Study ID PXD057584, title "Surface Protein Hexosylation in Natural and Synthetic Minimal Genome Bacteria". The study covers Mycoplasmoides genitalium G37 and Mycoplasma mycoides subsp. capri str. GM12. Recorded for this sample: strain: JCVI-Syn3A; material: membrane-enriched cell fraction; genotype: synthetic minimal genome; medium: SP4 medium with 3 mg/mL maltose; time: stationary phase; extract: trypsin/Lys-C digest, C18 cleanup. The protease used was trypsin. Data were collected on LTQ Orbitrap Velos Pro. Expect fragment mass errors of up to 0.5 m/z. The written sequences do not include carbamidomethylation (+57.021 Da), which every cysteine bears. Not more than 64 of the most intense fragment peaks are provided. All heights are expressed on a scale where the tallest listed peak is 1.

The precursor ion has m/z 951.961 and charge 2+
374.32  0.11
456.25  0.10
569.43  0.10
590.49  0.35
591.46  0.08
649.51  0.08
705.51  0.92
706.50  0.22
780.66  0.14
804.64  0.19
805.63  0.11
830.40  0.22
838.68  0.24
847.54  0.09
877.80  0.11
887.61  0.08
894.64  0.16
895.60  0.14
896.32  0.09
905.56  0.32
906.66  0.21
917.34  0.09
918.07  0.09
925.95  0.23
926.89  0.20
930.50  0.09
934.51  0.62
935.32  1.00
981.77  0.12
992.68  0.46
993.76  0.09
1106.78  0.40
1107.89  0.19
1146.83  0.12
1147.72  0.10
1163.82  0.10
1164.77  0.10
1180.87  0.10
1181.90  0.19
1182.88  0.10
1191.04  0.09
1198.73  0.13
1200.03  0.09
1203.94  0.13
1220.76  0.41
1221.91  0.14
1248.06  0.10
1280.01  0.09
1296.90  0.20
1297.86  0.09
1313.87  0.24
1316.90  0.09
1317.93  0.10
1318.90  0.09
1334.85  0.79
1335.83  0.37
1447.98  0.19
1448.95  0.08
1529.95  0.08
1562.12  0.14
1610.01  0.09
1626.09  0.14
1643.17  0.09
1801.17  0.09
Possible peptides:
#1 LNNNLNNNSTVDSEINK, confident, 99%
Monoisotopic mass: 1901.9079 Da
Matched intensity: 54%
Bonds covered: 11 of 16
Protein match: Lon protease (lon, Q6MTF4)
Protein positions: 219-235
Order taken from the database: L1-N2, S13-E14, I15-K17
Assignments:
y3+: 374.32
b5+: 569.43
y5+: 590.49
y5+ M+1: 591.46
y6+: 705.51
y6+ M+1: 706.50
b7-NH3+: 780.66
y7+: 804.64
y7+ M+1: 805.63
y15++: 838.68
y8-H2O+: 887.61
b8-NH3+: 894.64
y8+: 905.56
y8+ M+1: 906.66
y9+: 992.68
y9+ M+1: 993.76
y10+: 1106.78
y10+ M+1: 1107.89
b11+: 1198.73
y11+: 1220.76
y11+ M+1: 1221.91
b12+: 1313.87
y12+: 1334.85
y12+ M+1: 1335.83
y13+: 1447.98
y13+ M+1: 1448.95
b14+: 1529.95